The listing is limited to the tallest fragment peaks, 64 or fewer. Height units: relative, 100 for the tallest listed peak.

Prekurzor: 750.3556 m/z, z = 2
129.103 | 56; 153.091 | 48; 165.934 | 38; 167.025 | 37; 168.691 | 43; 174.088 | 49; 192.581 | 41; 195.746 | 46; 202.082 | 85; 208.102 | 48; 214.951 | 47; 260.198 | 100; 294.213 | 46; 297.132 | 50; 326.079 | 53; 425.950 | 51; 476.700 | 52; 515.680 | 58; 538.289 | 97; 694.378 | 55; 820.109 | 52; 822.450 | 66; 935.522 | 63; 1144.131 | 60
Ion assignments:
mz,ion
260.198,y2 +IK
538.289,y4 +YD
694.378,y6 +GV
935.522,y8 +IQ
202.082,b2 +NS
129.103,y1-H2O
174.088,a2
Putative peptide: NSTDM[Oxidation]IQGVYDIK [99%]
Formula: C63H102N16O24S | Calculated mass: 1498.6974 Da | Error: -0.5 ppm | Explained intensity: 38% | Backbone bonds with an ion: 5 of 12 | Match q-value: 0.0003 | Source protein: Merozoite organizing protein, putative (PBANKA_0818000, A0A509AIM0)

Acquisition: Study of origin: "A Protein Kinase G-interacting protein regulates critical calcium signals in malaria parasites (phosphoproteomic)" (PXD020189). The analysed material came from Plasmodium berghei ANKA. Recorded for this sample: strain: ANKA. Protein digestion was performed with trypsin. Measured on Orbitrap Fusion Lumos.